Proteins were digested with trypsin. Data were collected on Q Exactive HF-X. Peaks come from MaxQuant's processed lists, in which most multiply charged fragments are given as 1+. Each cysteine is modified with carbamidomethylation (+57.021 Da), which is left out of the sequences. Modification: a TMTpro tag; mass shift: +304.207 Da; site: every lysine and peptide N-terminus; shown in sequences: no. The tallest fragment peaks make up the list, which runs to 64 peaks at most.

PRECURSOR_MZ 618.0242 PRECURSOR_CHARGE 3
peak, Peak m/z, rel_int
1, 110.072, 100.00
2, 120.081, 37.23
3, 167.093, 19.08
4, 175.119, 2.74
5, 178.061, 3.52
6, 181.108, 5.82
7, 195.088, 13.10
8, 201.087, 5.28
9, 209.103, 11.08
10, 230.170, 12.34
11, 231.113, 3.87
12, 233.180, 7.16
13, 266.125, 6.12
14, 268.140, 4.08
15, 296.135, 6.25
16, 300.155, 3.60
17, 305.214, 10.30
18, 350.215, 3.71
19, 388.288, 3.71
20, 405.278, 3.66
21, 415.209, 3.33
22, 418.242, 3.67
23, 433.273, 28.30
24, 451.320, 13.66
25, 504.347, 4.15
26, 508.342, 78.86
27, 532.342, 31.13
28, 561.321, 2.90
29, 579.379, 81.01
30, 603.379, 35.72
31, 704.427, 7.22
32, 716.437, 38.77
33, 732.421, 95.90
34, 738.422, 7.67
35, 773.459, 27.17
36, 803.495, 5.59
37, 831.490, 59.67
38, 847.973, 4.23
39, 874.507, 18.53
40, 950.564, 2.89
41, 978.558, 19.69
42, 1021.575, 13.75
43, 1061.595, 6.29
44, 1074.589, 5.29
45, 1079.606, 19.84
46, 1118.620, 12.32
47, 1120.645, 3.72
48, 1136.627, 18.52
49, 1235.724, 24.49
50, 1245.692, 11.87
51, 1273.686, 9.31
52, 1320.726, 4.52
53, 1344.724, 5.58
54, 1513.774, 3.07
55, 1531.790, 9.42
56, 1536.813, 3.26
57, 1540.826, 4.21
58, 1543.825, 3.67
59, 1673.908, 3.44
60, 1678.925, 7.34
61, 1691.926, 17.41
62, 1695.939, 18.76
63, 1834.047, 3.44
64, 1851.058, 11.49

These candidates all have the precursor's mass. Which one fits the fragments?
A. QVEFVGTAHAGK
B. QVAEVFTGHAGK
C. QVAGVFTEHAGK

Best fit: B
Compare the matched b and y ions: 10 for A, 19 for B and 11 for C.

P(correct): 99%
Fragment assignments: 110.072 (H immonium), 120.081 (F immonium), 167.093 (internal GH-CO), 181.108 (internal HA-CO), 195.088 (internal GH), 201.087 (internal AE), 209.103 (internal HA), 266.125 (internal GHA), 296.135 (internal TGH), 300.155 (internal VAE), 305.214 (tag ion), 405.278 (a1), 433.273 (b1), 451.320 (y1), 504.347 (a2), 508.342 (y2), 532.342 (b2), 579.379 (y3), 603.379 (b3), 704.427 (a4), 716.437 (y4), 732.421 (b4), 773.459 (y5), 803.495 (a5), 831.490 (b5), 874.507 (y6), 950.564 (a6), 978.558 (b6), 1021.575 (y7), 1061.595 (b7-H2O), 1079.606 (b7), 1118.620 (b8-H2O), 1120.645 (y8), 1136.627 (b8), 1245.692 (a9), 1273.686 (b9), 1320.726 (y10), 1344.724 (b10)